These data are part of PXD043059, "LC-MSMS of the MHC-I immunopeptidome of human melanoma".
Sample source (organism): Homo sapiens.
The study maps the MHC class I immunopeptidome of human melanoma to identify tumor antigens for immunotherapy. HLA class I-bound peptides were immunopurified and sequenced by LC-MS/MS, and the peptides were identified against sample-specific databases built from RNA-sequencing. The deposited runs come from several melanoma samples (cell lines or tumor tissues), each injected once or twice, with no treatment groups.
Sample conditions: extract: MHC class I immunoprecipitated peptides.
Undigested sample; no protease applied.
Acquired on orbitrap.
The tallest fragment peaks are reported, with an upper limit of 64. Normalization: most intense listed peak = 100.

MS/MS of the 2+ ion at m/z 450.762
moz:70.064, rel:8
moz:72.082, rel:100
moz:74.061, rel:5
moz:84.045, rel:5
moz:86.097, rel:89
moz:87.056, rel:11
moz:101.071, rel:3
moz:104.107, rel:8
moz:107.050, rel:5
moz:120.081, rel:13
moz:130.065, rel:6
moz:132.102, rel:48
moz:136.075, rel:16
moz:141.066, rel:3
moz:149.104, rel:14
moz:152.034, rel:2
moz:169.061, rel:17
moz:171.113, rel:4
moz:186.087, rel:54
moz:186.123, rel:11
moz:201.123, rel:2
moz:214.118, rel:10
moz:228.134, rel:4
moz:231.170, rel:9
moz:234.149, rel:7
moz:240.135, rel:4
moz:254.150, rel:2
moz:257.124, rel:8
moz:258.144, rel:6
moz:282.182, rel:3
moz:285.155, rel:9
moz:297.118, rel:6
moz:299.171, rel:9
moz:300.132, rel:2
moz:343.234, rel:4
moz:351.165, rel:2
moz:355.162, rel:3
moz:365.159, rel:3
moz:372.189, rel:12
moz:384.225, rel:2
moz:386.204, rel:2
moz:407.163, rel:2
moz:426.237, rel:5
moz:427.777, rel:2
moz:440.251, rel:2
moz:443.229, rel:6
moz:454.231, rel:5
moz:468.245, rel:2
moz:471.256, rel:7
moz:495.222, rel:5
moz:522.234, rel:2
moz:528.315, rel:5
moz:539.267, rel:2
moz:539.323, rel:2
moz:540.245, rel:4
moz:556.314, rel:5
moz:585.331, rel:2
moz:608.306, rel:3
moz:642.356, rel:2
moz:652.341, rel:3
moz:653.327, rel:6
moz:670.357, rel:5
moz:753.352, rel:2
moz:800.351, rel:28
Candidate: GQISGLNVL 99%
Formula: C39H69N11O13
Calculated monoisotopic mass: 899.5076 Da
Bonds covered: 7 of 8
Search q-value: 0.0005
Protein: Stress-70 protein, mitochondrial (HSPA9, P38646)
Protein positions: 209-217
Species: Homo sapiens
Order not shown by the fragments: G1-Q2
Fragment ions: [(72.082, "immonium V"), (84.045, "immonium Q-NH3"), (86.097, "immonium L/I"), (87.056, "immonium N"), (101.071, "immonium Q"), (132.102, "y1+"), (169.061, "b2-NH3+"), (171.113, "internal-GL"), (186.087, "b2+"), (186.123, "internal-NV-CO"), (201.123, "internal-IS"), (214.118, "internal-NV"), (228.134, "internal-LN"), (231.170, "y2+"), (240.135, "internal-ISG-H2O"), (258.144, "internal-ISG"), (285.155, "internal-GLN"), (299.171, "b3+"), (372.189, "internal-SGLN"), (384.225, "internal-GLNV"), (386.204, "b4+"), (443.229, "b5+"), (528.315, "a6+"), (556.314, "b6+"), (585.331, "y6-NH3+"), (642.356, "a7+"), (652.341, "b7-H2O+"), (653.327, "b7-NH3+"), (670.357, "b7+")]